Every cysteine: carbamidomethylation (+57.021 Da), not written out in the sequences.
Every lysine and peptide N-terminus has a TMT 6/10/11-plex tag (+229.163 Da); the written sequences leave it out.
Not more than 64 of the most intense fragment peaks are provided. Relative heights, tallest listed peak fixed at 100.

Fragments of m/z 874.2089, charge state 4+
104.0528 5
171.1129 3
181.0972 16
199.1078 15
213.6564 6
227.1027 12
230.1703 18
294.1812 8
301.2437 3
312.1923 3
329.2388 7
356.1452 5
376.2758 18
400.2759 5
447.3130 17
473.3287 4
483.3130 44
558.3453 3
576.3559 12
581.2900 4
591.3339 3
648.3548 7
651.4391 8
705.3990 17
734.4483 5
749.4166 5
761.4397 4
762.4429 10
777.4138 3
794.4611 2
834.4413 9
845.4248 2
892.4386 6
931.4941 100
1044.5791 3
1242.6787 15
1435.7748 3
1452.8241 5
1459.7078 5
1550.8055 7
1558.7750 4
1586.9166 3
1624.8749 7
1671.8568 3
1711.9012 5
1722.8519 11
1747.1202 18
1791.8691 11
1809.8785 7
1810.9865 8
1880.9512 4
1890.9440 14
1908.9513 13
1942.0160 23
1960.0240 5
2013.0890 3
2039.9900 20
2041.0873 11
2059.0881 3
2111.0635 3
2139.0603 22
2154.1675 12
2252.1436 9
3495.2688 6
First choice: VAT(+79.97)PVDWKDGDSVMVLPTIPEEEAK
Confidence in the match: 0.99
Next best: none
Modified residues: phosphorylation on T3 | Molecular formula: C145[13C]12H253N31[15N]3O50PS | Theoretical neutral mass: 3492.8072 Da | Explained intensity: 85% | Bonds covered: 20 of 24 | Protein match: Peroxiredoxin-6 (PRDX6, P30041) | Species: Homo sapiens | Precursor neutral mass: 3492.806 Da | Residues whose order the peaks leave open: P4-V5, W7-K8, G10-D11, P17-T18
Interpreted peaks: 376.2758 y1 | 447.3130 y2 | 576.3559 y3 | 705.3990 y4 | 834.4413 y5 | 931.4941 y6 | 1044.5791 y7 | 1242.6787 y9 | 329.2388 b1 | 400.2759 b2 | 581.2900 b3 | 777.4138 b5 | 892.4386 b6 | 1435.7748 b8 | 1550.8055 b9 | 1722.8519 b11 | 1809.8785 b12 | 1908.9513 b13 | 2039.9900 b14 | 2139.0603 b15 | 2252.1436 b16 | 558.3453 y3-H2O | 483.3130 b3-H3PO4 | 794.4611 b6-H3PO4 | 1452.8241 b9-H3PO4 | 1624.8749 b11-H3PO4 | 1711.9012 b12-H3PO4 | 1791.8691 b12-H2O | 1810.9865 b13-H3PO4 | 1890.9440 b13-H2O | 1942.0160 b14-H3PO4 | 2041.0873 b15-H3PO4 | 2154.1675 b16-H3PO4 | 301.2437 a1 | 749.4166 a5 | 1880.9512 a13 | 2111.0635 a15 | 171.1129 int. PT-CO | 181.0972 int. PT-H2O | 199.1078 int. PT | 227.1027 int. PE | 294.1812 int. LPT-H2O | 312.1923 int. LPT | 356.1452 int. PEE | 104.0528 imm(M) | 230.1703 whole tag

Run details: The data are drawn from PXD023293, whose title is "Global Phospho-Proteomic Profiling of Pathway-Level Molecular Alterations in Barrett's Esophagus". The sample is from Homo sapiens. Sample details: material: esophageal biopsy; multiplexed: Barrett's esophagus, paired adjacent normal and non-Barrett's control biopsies. The digesting enzyme was trypsin. Run on Q Exactive HF-X. Note that fragments of known charge are reported as if singly charged.